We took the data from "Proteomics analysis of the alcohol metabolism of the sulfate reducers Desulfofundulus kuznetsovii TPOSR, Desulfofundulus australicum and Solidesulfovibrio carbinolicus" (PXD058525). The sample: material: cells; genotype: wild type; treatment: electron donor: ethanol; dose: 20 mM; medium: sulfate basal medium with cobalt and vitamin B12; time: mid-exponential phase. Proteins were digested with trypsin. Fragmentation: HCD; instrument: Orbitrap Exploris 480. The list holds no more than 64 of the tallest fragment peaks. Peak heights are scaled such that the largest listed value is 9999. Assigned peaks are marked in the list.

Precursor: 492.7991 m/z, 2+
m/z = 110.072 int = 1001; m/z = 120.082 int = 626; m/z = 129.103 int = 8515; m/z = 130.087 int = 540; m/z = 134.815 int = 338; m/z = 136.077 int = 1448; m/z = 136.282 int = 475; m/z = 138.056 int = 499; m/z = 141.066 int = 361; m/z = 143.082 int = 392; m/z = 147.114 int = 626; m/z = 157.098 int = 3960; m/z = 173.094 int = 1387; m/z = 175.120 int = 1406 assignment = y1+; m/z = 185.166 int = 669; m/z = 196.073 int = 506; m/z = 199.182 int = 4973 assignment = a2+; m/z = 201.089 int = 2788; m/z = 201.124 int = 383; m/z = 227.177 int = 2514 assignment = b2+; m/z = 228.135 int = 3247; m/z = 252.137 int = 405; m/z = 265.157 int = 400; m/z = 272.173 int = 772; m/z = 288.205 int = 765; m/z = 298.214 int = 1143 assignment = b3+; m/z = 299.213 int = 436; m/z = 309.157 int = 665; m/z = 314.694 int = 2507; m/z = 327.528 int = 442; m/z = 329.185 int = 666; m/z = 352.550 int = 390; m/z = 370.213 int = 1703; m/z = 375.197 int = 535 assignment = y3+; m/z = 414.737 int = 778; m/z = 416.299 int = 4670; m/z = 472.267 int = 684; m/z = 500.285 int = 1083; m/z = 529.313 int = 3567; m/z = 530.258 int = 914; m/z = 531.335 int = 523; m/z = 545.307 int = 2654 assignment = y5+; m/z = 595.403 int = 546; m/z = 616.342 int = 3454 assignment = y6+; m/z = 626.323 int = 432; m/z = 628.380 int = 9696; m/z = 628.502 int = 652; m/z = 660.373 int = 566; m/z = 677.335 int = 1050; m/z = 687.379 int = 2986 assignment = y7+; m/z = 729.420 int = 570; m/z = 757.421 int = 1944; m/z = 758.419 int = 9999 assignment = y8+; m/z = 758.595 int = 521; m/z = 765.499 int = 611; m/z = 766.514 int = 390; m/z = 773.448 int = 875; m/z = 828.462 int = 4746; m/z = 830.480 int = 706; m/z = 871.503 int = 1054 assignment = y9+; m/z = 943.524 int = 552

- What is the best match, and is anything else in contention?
  #1 LLAAAGLAER | high

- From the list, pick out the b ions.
  b2 and b3.

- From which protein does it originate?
  rRNA methyltransferase (C3Y92_16475, A0A4P6HR99, Solidesulfovibrio carbinolicus), residues 66 to 75.